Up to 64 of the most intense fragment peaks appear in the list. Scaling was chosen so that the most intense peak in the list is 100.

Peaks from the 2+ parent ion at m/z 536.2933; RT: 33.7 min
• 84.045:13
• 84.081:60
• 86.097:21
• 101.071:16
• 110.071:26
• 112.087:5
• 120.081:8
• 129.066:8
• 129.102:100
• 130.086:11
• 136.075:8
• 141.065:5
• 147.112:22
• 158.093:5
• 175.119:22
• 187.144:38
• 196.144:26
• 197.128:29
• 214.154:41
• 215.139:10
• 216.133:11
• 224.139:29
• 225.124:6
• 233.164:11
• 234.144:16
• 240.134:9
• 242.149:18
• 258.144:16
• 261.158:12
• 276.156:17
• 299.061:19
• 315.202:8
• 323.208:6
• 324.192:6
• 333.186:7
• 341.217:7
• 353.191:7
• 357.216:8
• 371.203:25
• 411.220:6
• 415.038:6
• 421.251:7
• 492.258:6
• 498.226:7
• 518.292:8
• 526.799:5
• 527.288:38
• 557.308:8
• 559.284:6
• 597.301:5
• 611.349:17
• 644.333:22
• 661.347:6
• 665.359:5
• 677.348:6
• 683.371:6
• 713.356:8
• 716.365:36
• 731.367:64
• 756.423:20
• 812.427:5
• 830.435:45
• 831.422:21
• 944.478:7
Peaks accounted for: 147.11 [y1 +K]; 234.14 [y2 +S]; 371.20 [y3 +H]; 557.31 [y5 +SV]; 644.33 [y6 +S]; 731.37 [y7 +S]; 830.44 [y8 +V]; 242.15 [b2 +QL]; 341.22 [b3 +V]; 129.10 [y1-H2O]; 130.09 [y1-NH3]; 216.13 [y2-H2O]; 353.19 [y3-H2O]; 713.36 [y7-H2O]; 812.43 [y8-H2O]; 224.14 [b2-H2O]; 225.12 [b2-NH3]; 323.21 [b3-H2O]; 324.19 [b3-NH3]; 411.22 [b4-NH3]; 683.37 [b7-H2O]; 101.07 [a1]; 214.15 [a2]; 527.29 [p-H2O++]; 84.05 [imm. Q-NH3]; 84.08 [imm. K-NH3]; 86.10 [imm. L/I]; 110.07 [imm. H]
Best candidate: QLVSSSVHSK, 99%
Error: +0.0 ppm; Share of listed intensity explained: 59%; Bonds covered: 7 of 9; Source protein: CDC42 effector protein 4 (CDC42EP4, F7F354); Neutral mass: 1070.572 Da; Order taken from the database: Q1-L2, S6-V7

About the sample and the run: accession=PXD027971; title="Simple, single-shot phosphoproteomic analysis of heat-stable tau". Organisms in this study: Macaca mulatta and Rattus norvegicus. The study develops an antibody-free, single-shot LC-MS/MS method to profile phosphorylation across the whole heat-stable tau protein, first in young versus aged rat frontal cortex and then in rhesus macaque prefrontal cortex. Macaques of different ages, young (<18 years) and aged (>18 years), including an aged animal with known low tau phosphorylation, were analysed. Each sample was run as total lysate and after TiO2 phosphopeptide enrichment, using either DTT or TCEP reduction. Digested with trypsin. The mass spectrometer used for acquisition was Q Exactive.